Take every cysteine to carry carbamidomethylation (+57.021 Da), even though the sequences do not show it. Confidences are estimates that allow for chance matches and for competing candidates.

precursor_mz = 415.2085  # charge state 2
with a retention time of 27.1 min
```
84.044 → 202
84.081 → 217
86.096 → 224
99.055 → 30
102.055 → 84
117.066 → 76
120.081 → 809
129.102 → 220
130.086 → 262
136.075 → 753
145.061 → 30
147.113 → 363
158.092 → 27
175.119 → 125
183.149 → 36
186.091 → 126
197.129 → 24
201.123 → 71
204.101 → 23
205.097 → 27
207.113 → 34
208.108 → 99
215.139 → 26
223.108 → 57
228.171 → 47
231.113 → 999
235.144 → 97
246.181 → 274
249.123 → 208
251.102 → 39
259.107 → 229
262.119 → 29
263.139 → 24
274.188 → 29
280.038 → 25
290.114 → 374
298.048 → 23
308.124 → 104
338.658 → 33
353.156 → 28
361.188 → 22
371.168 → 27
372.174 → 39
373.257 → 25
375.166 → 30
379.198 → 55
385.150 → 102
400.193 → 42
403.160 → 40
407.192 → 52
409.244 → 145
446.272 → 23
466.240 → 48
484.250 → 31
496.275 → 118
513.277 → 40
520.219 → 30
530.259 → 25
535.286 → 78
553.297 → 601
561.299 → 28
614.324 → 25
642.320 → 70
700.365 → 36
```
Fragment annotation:
147.113  y1+
246.181  y2+
409.244  y3+
496.275  y4+
553.297  y5+
700.365  y6+
129.102  y1-H2O+
130.086  y1-NH3+
228.171  y2-H2O+
535.286  y5-H2O+
259.107  b2-H2O+
403.160  b4-H2O+
102.055  a1+
249.123  a2+
117.066  internal-GS-CO
145.061  internal-GS
205.097  internal-FG
223.108  internal-SY-CO
235.144  internal-YV-CO
251.102  internal-SY
263.139  internal-YV
290.114  internal-GSY-H2O
308.124  internal-GSY
407.192  internal-GSYV
84.044  imm E-H2O
84.081  imm K-NH3
120.081  imm F
136.075  imm Y
Call: EFGSYVK (high, 99%)
Mods: none
Elemental formula: C39H56N8O12
Monoisotopic mass: 828.4018 Da
Mass error: +0.8 ppm
Cleavages seen: 6 of 6
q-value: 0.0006
From protein: AB hydrolase-1 domain-containing protein (KIW84_077015, A0A9D4VZR7)
Residues whose order the peaks leave open: none

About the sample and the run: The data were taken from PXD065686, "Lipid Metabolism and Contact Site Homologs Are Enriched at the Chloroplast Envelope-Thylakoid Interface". The biological source of the sample is Lathyrus oleraceus. For digestion, trypsin was used. Mass spectrometer used: Orbitrap Eclipse.